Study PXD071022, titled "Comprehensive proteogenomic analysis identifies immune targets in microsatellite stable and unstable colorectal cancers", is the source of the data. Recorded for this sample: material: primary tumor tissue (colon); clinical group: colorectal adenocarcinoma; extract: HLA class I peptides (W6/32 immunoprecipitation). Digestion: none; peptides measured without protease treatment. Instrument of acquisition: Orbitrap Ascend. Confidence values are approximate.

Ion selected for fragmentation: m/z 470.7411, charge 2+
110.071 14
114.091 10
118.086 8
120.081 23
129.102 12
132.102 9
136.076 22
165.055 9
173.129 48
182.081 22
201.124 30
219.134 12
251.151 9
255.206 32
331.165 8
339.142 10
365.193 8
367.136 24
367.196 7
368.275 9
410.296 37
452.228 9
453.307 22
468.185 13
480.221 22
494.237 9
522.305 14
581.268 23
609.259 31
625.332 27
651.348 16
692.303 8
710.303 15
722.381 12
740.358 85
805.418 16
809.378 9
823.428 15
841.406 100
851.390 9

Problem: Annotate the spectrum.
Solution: 132.102: y1 | 625.332: y6 | 740.358: y7 | 841.406: y8 | 201.124: b2 | 809.378: b8 | 114.091: y1-H2O | 173.129: a2 | 365.193: int GGHL | 367.136: int DGGH | 110.071: immonium H

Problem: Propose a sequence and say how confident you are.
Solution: VTDGGHLEL
Est. probability: 99%

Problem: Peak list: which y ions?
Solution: y1, y6, y7 and y8.